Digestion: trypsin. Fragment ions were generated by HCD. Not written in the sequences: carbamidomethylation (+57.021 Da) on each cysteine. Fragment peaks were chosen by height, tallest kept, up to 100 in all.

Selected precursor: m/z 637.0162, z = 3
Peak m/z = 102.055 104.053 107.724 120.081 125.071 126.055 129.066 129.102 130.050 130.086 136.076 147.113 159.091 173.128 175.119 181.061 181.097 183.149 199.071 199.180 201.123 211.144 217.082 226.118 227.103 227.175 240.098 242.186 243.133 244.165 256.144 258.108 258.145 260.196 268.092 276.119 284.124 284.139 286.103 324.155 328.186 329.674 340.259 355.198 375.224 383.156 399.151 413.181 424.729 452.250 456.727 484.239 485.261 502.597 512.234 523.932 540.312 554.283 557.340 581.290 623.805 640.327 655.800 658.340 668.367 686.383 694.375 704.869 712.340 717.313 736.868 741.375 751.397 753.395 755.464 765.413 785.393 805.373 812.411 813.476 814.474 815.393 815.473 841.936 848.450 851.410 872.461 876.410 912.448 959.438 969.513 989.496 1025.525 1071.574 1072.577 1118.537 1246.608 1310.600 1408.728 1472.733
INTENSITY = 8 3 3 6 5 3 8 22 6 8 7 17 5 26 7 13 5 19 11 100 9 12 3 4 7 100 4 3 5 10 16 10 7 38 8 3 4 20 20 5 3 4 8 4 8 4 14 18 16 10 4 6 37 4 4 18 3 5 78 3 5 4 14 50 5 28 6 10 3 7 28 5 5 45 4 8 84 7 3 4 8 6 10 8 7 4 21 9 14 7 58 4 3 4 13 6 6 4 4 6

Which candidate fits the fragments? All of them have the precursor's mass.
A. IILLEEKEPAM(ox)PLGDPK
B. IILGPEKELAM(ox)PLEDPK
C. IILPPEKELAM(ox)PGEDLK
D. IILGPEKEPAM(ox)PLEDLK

C, peptide IILPPEKELAM(ox)PGEDLK.

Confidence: very strong, 99%
Annotated peaks: 102.055 is Imm-E; 104.053 is Imm-M; 129.102 is y1-H2O; 130.086 is y1-NH3; 147.113 is y1; 199.180 is a2; 227.175 is b2; 242.186 is y2-H2O; 260.196 is y2; 284.124 is int(PGE); 324.155 is int(PPE); 329.674 is y6^2+; 340.259 is b3; 355.198 is int(PEK); 375.224 is y3; 399.151 is int(PGED); 452.250 is int(PPEK); 484.239 is int(PEKE); 512.234 is int(PGEDL); 523.932 is y14^3+; 581.290 is int(PPEKE); 640.327 is y6-H2O; 658.340 is y6; 694.375 is int(PPEKEL); 704.869 is y13-CH4SO^2+; 736.868 is y13^2+; 741.375 is y7-CH4SO; 753.395 is y14-CH4SO^2+; 785.393 is y14^2+; 805.373 is y7; 812.411 is y8-CH4SO; 841.936 is y15^2+; 876.410 is y8; 989.496 is y9; 1118.537 is y10; 1408.728 is y13-CH4SO; 1472.733 is y13